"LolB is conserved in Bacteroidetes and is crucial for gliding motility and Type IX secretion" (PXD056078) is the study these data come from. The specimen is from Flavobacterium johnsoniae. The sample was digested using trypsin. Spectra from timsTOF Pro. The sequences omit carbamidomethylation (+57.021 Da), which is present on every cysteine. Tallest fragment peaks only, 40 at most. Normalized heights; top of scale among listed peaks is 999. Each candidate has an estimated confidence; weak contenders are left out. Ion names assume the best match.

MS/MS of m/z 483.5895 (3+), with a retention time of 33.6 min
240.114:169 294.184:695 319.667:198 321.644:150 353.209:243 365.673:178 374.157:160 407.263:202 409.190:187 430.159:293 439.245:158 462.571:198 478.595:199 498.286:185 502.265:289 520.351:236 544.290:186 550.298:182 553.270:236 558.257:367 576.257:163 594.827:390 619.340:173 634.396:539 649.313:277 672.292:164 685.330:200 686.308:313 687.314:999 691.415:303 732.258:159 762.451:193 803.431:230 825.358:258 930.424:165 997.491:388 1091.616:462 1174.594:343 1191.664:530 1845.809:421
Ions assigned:
b2-H2O: 240.114
y2: 294.184
y3: 407.263
y4: 520.351
b5: 558.257
y5: 634.396
b6: 687.314
y6: 691.415
y7: 762.451
y11-NH3: 1174.594
Peptide call: AWKGDEAGNLIFK 0.99
Modified residues: none | Chemical formula: C67H101N17O19 | Monoisotopic mass: 1447.7460 Da | Precursor mass error: +0.5 ppm | Share of listed intensity explained: 36% | Bonds covered: 7 of 12 | Measured neutral mass: 1447.747 Da | Residues whose order the peaks leave open: A1-D5, F12-K13